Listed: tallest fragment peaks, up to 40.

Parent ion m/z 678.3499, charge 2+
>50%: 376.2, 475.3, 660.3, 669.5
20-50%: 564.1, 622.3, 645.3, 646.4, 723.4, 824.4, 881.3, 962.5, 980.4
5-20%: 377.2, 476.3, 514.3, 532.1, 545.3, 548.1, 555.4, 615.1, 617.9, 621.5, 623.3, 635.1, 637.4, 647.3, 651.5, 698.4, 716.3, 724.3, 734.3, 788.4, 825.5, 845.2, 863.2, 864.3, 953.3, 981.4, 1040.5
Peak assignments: y(1) = 376.2, y(1) isotope = 377.2, y(2) = 475.3, y(2) isotope = 476.3, b(5)-H2O = 514.3, b(5) = 532.1, y(8)-H2O++ = 555.4, y(3) = 622.3, y(3) isotope = 623.3, p-H2O++ = 669.5, b(7)-H2O = 716.3, y(4) = 723.4, y(4) isotope = 724.3, b(7) = 734.3, y(5) = 824.4, y(5) isotope = 825.5, b(8)-H2O = 863.2, b(8)-H2O isotope = 864.3, b(8) = 881.3, b(9) = 980.4, b(9) isotope = 981.4, y(7) = 1040.5
Best match: LDSSETTM(+15.99)VK(+229.16)
Posterior probability: 0.99
Chemical formula: C53[13C]4H99N12[15N]O22S | Calculated monoisotopic mass: 1354.6853 Da | Error: -0.0 ppm | Share of listed intensity explained: 64% | Backbone bonds with an ion: 6 of 9 | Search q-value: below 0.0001 | Order not shown by the fragments: L1-S3, S4-E5

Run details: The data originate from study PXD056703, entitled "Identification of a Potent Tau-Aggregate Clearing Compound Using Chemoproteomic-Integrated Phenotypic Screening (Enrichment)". Organism: Homo sapiens. Sample details: strain: SH-SY5Y; material: cell lysate; extract: streptavidin enrichment of probe-labelled proteins. Digestion protease: trypsin. Spectra were acquired by CID fragmentation; the instrument was Orbitrap Fusion Lumos. Fragment masses are of low resolution, good to about 0.5 m/z.